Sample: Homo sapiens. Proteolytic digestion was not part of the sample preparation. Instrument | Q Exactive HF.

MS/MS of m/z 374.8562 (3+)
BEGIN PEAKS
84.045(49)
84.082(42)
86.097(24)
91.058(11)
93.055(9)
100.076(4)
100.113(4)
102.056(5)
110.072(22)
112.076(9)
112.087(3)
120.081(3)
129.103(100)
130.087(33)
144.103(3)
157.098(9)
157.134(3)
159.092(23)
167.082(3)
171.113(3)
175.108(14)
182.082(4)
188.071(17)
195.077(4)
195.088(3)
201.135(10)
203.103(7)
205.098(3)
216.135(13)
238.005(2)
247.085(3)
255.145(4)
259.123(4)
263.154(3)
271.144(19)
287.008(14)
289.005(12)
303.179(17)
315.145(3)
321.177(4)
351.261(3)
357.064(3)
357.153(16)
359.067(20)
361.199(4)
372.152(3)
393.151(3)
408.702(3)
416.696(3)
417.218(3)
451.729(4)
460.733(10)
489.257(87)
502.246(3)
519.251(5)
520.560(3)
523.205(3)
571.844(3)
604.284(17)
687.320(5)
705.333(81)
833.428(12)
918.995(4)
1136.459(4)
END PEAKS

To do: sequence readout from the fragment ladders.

The precursor at m/z 374.8562, charge 3+, has a neutral mass of 1121.547 Da.

y series from the C-terminal end, starting value H2O + H+ (19.018):
y1 205.098: +186.080 = W
y2 361.199: +156.101 = R
y3 489.257: +128.058 = Q
y4 604.284: +115.027 = D
y5 705.333: +101.049 = T
y6 833.428: +128.095 = K
Spacing between the final y ion and MH+: 289.13 = a gap (residues unknown)

What the steps support is <gap 289.13>KTDQRW; they leave the rest open.

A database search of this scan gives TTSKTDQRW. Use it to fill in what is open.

289.13 = TTS (calculated 289.127)
Calculated mass 1121.547 Da; observed 1121.547 Da.

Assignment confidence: very strong
Assignments: 84.045 imm. Q-NH3, 84.082 imm. K-NH3, 112.087 imm. R-NH3, 159.092 imm. W, 175.108 a2, 203.103 b2, 205.098 y1, 361.199 y2, 408.702 y6-NH3++, 417.218 y6++, 451.729 y7-H2O++, 460.733 y7++, 489.257 y3, 604.284 y4, 687.320 y5-H2O, 705.333 y5, 833.428 y6